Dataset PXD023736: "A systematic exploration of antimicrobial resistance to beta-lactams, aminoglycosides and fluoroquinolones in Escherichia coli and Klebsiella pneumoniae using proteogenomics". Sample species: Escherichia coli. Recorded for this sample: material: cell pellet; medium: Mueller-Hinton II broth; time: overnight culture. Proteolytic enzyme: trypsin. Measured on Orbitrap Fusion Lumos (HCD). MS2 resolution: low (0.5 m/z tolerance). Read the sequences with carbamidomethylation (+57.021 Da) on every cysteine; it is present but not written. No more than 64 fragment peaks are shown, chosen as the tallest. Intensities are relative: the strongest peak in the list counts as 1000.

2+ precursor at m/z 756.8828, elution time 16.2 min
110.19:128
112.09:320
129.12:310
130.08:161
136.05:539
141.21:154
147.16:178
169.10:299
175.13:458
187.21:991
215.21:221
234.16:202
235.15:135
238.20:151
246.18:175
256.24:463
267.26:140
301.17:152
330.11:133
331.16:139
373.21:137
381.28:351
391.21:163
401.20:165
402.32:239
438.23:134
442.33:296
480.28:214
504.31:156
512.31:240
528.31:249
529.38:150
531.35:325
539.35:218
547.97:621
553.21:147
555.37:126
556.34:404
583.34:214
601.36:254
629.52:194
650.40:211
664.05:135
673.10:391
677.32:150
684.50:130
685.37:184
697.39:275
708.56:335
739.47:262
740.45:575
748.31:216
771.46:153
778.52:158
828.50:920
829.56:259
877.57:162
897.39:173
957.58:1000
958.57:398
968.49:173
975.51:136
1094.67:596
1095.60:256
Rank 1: PASYHEGSKNPVAR (secure, 99%)
Modifications: none; Backbone bonds with an ion: 11 of 13; Source protein: Bifunctional aldehyde-alcohol dehydrogenase AdhE (adhE, P0A9Q8); Residues: 687-700; Precursor neutral mass: 1511.751 Da; Specificity: one end was not made by the enzyme
Peak assignments:
110.19:128 imm H
112.09:320 unknown
129.12:310 unknown
130.08:161 unknown
136.05:539 imm Y
141.21:154 a2
147.16:178 unknown
169.10:299 b2
175.13:458 y1
187.21:991 unknown
215.21:221 unknown
234.16:202 unknown
235.15:135 unknown
238.20:151 b3-H2O
246.18:175 y2
256.24:463 b3
267.26:140 unknown
301.17:152 unknown
330.11:133 unknown
331.16:139 unknown
373.21:137 unknown
381.28:351 unknown
391.21:163 a4
401.20:165 b4-H2O
402.32:239 unknown
438.23:134 unknown
442.33:296 y4
480.28:214 unknown
504.31:156 unknown
512.31:240 unknown
528.31:249 a5
529.38:150 unknown
531.35:325 unknown
539.35:218 unknown
547.97:621 y10++
553.21:147 unknown
555.37:126 unknown
556.34:404 y5 or b5
583.34:214 unknown
601.36:254 unknown
629.52:194 y11++
650.40:211 unknown
664.05:135 unknown
673.10:391 y12++
677.32:150 unknown
684.50:130 y6
685.37:184 b6
697.39:275 unknown
708.56:335 y13++
739.47:262 unknown
740.45:575 unknown
748.31:216 unknown
771.46:153 y7
778.52:158 unknown
828.50:920 y8
829.56:259 y8 M+1
877.57:162 unknown
897.39:173 unknown
957.58:1000 y9
958.57:398 y9 M+1
968.49:173 unknown
975.51:136 unknown
1094.67:596 y10
1095.60:256 y10 M+1